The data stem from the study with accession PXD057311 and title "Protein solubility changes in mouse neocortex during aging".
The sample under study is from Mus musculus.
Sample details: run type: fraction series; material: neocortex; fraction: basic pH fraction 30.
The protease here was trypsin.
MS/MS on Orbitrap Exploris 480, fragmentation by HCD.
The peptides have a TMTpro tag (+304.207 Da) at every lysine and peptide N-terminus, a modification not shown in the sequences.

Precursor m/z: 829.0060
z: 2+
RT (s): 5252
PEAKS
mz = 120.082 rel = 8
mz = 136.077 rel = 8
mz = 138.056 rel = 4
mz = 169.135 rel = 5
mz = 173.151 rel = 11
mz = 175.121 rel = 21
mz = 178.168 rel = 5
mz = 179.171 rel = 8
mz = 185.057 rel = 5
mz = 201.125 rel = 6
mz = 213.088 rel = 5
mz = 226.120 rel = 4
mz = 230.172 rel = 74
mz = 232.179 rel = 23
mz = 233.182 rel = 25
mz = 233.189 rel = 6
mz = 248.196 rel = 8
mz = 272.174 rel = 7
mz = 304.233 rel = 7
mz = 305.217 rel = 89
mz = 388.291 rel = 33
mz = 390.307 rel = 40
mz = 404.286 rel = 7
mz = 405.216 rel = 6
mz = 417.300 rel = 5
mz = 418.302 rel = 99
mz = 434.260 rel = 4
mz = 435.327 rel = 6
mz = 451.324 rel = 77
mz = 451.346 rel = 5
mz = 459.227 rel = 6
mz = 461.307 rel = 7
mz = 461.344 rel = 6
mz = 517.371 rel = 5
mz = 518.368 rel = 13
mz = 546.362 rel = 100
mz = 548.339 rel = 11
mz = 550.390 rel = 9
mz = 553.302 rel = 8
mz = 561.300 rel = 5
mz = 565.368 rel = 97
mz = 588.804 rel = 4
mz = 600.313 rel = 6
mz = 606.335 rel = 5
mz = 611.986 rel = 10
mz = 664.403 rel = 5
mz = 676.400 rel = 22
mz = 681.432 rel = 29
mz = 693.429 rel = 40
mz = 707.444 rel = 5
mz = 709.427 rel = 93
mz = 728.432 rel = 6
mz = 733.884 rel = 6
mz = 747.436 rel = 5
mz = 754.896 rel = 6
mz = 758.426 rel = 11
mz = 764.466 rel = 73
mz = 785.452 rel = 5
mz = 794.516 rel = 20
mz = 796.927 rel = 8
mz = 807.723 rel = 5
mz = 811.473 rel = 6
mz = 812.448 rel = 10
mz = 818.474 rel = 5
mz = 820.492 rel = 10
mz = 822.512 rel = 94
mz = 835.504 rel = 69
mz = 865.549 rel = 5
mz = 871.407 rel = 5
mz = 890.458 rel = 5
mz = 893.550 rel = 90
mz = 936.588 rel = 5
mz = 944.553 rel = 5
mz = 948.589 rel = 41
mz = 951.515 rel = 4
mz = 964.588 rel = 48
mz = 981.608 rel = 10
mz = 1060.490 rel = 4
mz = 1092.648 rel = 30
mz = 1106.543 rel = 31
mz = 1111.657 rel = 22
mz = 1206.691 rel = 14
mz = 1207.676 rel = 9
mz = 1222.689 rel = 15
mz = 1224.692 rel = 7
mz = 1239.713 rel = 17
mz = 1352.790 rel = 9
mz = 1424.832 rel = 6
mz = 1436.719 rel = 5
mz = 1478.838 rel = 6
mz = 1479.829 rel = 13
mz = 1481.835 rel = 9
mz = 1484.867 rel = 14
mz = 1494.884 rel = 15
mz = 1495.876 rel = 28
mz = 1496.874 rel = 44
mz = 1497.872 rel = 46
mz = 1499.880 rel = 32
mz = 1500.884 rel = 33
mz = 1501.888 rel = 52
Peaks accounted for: y1+ (451.324) | y2+ (565.368) | y3+ (693.429) | y4+ (764.466) | y5+ (835.504) | y6+ (948.589) | y7+ (1111.657) | y8+ (1239.713) | b1+ (418.302) | b2+ (546.362) | b3+ (709.427) | b4+ (822.512) | b5+ (893.550) | b6+ (964.588) | b7+ (1092.648) | b8+ (1206.691) | y2-NH3+ (548.339) | y3-NH3+ (676.400) | y4-NH3+ (747.436) | y5-NH3+ (818.474) | y8-NH3+ (1222.689) | a1+ (390.307) | a2+ (518.368) | a3+ (681.432) | a4+ (794.516) | a5+ (865.549) | a6+ (936.588) | p-NH3++ (820.492) | int. QYL (405.216) | Imm-Y (136.077) | tag ion (305.217)
Candidate: LQYLAAQNK, probability 0.99
Molecular formula: C63[13C]14H127N15[15N]4O20 | Calculated mass: 1655.9856 Da | Bond coverage: 8 of 8 | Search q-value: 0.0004 | Protein match: Ecotropic viral integration site 5 like (Evi5l, H3BKQ3) | Organism: Mus musculus | Order not fixed by the main ion series: none